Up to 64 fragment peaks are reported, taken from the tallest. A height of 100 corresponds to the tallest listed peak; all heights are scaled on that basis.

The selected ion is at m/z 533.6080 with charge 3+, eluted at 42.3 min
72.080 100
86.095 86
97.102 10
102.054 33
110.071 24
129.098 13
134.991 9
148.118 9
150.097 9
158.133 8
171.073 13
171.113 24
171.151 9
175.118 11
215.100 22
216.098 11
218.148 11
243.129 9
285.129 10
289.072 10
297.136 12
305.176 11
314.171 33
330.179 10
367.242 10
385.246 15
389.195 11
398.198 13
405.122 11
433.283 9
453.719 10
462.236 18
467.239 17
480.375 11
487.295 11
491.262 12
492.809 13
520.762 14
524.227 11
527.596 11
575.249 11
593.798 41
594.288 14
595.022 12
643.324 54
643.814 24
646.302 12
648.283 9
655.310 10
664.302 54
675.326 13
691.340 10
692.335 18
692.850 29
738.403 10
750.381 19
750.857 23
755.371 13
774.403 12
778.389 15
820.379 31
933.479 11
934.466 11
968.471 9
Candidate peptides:
* VDVVFAGHVHAYER [0.99]
Chemical formula: C73H107N21O20
Calculated monoisotopic mass: 1597.8001 Da
Precursor mass error: +1.3 ppm
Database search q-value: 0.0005
Measured neutral mass: 1597.802 Da
Order not fixed by the main ion series: F5-A6, G7-H8, H10-E13
Labelled peaks:
72.080 100 immonium V
86.095 86 ?
97.102 10 ?
102.054 33 immonium E
110.071 24 immonium H
129.098 13 ?
134.991 9 ?
148.118 9 ?
150.097 9 ?
158.133 8 ?
171.073 13 ?
171.113 24 ?
171.151 9 ?
175.118 11 y(1)
215.100 22 b(2)
216.098 11 ?
218.148 11 ?
243.129 9 ?
285.129 10 ?
289.072 10 ?
297.136 12 ?
305.176 11 ?
314.171 33 b(3)
330.179 10 ?
367.242 10 ?
385.246 15 ?
389.195 11 ?
398.198 13 ?
405.122 11 ?
433.283 9 ?
453.719 10 ?
462.236 18 ?
467.239 17 ?
480.375 11 ?
487.295 11 ?
491.262 12 ?
492.809 13 ?
520.762 14 ?
524.227 11 ?
527.596 11 precursor-H2O+++
575.249 11 ?
593.798 41 y(10)++
594.288 14 ?
595.022 12 ?
643.324 54 y(11)++
643.814 24 ?
646.302 12 ?
648.283 9 ?
655.310 10 ?
664.302 54 ?
675.326 13 y(5)
691.340 10 ?
692.335 18 ?
692.850 29 y(12)++
738.403 10 ?
750.381 19 y(13)++
750.857 23 ?
755.371 13 ?
774.403 12 y(6)
778.389 15 ?
820.379 31 ?
933.479 11 ?
934.466 11 ?
968.471 9 y(8)

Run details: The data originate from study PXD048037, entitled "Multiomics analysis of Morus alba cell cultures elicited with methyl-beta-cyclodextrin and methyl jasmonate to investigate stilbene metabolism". Source species: Morus alba. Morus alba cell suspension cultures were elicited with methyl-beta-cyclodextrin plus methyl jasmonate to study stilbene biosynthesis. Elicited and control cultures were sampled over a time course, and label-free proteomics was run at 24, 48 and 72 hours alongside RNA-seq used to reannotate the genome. Sample conditions: material: suspension culture cells; extract: total protein, phenol extraction, tryptic digest. Digestion of the proteins employed trypsin. Fragment spectra were generated by CID and measured on 6550 iFunnel Q-TOF LC/MS.